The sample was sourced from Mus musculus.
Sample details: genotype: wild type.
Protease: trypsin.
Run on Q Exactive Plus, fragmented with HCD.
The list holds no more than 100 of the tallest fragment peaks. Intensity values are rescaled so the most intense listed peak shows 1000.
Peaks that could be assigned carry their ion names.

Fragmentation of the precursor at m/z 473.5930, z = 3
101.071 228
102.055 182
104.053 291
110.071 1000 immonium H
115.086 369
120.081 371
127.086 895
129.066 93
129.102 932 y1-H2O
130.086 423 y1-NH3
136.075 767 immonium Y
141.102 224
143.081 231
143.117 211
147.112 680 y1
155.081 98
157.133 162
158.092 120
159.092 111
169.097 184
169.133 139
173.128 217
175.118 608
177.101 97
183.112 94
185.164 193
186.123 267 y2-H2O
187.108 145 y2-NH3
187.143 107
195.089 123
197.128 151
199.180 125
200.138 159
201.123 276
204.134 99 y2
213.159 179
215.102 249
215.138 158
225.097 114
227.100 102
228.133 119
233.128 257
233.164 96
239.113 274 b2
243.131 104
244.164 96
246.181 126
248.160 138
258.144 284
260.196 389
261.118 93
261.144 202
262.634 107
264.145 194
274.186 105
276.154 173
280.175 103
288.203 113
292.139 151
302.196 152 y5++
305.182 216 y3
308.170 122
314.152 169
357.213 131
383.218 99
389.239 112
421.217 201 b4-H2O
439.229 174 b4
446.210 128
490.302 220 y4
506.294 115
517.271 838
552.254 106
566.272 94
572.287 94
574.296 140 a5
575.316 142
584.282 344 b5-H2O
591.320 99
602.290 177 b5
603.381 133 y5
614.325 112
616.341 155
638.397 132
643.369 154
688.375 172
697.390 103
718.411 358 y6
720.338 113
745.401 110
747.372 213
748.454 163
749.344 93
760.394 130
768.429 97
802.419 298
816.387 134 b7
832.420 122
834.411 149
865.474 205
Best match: HTLSYVDIK[Carbamidomethyl]TGK [90%]
Modifications: carbamidomethylation on K9
Chemical formula: C63H103N17O20
Calculated mass: 1417.7565 Da
Precursor error: +0.5 ppm
Intensity explained: 32%
From protein: Succinate dehydrogenase [ubiquinone] flavoprotein subunit, mitochondrial (Sdha, Q8K2B3)
Protein positions: 625-636
Protein's organism: Mus musculus
Observed mass: 1417.757 Da
Order taken from the database: H1-T2, L3-S4